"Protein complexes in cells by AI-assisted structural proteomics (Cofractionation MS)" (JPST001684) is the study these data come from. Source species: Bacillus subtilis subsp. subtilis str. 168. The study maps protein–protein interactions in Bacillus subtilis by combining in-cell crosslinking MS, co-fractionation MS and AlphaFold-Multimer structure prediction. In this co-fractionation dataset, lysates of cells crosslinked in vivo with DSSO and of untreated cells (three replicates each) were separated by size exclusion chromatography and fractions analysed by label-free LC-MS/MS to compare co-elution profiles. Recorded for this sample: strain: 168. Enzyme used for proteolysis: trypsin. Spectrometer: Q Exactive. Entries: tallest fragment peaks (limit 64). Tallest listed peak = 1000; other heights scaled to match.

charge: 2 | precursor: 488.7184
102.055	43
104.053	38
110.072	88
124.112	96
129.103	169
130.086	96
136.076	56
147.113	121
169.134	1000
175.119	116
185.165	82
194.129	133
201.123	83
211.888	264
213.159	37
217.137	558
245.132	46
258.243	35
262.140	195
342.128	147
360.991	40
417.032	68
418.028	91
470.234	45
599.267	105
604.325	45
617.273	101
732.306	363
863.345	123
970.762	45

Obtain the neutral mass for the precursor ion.
First m/z − 1.00728, then × 2: 975.422 Da.

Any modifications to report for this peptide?
No.

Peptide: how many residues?
Peptide length = 8 residues.

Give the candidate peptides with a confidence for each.
LMDEPEDK (firm, 99%)

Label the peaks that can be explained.
y1 = 147.113; y2 = 262.140; y5 = 617.273; y6 = 732.306; y7 = 863.345; b2 = 245.132; y1-H2O = 129.103; y1-NH3 = 130.086; y5-H2O = 599.267; a2 = 217.137; DEP internal = 342.128; immonium E = 102.055; immonium M = 104.053

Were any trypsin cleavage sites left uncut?
No site was missed.